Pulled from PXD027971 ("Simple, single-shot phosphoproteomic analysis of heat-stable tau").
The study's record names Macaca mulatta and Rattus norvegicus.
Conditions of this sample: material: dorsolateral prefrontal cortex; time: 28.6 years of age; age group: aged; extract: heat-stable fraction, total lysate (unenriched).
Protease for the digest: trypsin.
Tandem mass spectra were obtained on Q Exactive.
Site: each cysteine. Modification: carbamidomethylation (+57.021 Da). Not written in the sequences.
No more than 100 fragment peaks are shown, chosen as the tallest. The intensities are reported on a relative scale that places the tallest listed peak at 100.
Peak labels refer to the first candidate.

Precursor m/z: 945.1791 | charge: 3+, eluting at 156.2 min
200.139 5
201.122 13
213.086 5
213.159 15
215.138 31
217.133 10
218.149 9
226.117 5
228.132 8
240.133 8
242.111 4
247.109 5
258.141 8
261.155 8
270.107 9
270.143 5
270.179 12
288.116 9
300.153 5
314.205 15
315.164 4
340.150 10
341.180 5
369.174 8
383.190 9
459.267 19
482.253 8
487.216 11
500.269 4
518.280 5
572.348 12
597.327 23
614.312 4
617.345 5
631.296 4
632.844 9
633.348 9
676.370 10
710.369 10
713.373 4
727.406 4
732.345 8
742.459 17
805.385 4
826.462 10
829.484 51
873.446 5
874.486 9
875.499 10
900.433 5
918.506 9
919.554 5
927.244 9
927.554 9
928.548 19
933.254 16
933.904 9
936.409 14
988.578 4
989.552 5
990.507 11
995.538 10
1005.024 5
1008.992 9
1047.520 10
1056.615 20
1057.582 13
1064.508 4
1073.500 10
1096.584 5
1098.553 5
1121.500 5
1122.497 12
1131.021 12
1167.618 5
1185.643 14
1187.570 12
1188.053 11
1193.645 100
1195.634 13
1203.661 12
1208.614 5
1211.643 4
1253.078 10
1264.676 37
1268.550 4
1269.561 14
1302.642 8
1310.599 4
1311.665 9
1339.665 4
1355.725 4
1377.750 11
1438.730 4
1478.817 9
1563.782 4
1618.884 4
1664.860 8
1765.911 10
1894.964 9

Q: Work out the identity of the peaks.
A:
518.280,y4
617.345,y5
995.538,y9
1096.584,y10
1193.645,y11
597.327,y11++
1264.676,y12
632.844,y12++
1377.750,y13
1478.817,y14
1664.860,y16
1765.911,y17
1894.964,y18
1167.618,y22++
213.159,b2
270.179,b3
500.269,b5
713.373,b7
826.462,b8
258.141,y2-H2O
1302.642,y25-NH3++
482.253,b5-H2O
1438.730,b14-H2O
270.107,int(GET-H2O)
270.143,int(APT)
288.116,int(GET)
300.153,int(LGE)
315.164,int(TVN)
633.348,y12++ iso1

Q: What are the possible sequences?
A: {"VLGETVNILETGETLAPTGAHLVLEEK": "99%"}

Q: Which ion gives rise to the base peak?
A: Peak m/z 1193.645 -> y11: the last 11 residues (PTGAHLVLEEK), charge 1+.